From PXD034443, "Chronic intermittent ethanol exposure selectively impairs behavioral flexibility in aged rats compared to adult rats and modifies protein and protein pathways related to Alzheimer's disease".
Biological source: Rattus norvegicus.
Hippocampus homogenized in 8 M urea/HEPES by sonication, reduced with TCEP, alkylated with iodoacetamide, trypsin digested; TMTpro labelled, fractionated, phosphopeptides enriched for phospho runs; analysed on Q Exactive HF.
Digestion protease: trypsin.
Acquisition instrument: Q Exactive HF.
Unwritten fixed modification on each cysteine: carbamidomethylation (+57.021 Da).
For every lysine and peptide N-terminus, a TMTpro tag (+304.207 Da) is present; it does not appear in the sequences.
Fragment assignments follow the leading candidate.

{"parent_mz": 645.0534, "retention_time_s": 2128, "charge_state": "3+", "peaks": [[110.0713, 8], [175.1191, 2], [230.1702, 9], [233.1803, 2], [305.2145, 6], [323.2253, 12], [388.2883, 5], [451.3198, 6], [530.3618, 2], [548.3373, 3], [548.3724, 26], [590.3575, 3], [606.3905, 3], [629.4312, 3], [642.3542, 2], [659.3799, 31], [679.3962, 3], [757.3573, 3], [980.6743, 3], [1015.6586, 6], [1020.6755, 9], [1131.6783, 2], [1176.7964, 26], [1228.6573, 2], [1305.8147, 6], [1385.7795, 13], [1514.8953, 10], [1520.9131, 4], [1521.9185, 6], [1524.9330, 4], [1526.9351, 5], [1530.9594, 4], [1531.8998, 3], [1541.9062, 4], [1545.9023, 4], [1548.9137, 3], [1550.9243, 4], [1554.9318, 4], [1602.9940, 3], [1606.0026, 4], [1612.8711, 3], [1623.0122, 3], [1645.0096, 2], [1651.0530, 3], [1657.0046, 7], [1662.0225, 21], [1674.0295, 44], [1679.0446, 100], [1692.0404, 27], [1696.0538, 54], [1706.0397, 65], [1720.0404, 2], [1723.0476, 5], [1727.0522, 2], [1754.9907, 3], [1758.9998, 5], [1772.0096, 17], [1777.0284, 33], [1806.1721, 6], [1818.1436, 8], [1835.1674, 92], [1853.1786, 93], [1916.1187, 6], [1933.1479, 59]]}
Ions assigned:
m/z 451.3198: y1
m/z 548.3724: y2
m/z 980.6743: y3
m/z 1176.7964: y5
m/z 590.3575: b2
m/z 757.3573: b3
m/z 1385.7795: b6
m/z 530.3618: y2-H2O
m/z 659.3799: b3-H3PO4
m/z 1933.1479: precursor
m/z 305.2145: whole tag
Rank 1: ERS[+79.9663]PVKPK
Confidence in the match: fairly high
Mods: phosphorylation on S3
Precursor mass error: +0.2 ppm
Share of listed intensity explained: 19%
Backbone bonds with an ion: 5 of 7
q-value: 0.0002
Order taken from the database: E1-R2, P4-V5